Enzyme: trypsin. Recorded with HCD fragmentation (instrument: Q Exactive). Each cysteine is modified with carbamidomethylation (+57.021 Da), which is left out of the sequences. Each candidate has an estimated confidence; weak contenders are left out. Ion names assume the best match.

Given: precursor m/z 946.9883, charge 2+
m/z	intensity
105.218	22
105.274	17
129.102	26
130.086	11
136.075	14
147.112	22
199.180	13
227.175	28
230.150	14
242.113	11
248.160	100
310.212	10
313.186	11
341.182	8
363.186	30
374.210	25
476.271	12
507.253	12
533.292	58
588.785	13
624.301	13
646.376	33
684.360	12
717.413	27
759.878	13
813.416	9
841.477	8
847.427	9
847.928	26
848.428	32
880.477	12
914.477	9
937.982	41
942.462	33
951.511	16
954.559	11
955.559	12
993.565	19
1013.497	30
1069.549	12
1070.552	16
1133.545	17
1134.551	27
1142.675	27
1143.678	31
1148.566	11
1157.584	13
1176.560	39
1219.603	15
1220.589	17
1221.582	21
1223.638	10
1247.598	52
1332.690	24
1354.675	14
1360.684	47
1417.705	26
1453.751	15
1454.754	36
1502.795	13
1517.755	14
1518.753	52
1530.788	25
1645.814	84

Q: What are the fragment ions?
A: 129.102 y1-18, 130.086 y1-17, 136.075 imm. Y, 147.112 y1, 230.150 y2-18, 248.160 y2, 363.186 y3, 476.271 y4, 507.253 b10(2+), 533.292 y5, 588.785 b11(2+), 624.301 b12(2+), 646.376 y6, 717.413 y7, 813.416 b8, 880.477 y8, 937.982 p-18(2+), 942.462 b9, 951.511 y9, 1013.497 b10, 1148.566 a11, 1176.560 b11, 1219.603 a12, 1247.598 b12, 1332.690 a13, 1360.684 b13, 1417.705 b14, 1502.795 a15, 1530.788 b15, 1645.814 b16

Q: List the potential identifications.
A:
1. AGREQTGLEAYALGLDTK [99%]

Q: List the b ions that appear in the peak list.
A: b8, b9, b10, b11, b12, b13, b14, b15 and b16.

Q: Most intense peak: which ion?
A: The annotation at m/z 248.160 is y2, which stands for the last 2 residues (TK), charge 1+.

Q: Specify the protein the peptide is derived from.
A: Lanosterol synthase (LSS, P48449), residues 44 to 61.

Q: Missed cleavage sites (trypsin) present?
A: Uncut after R3; total 1.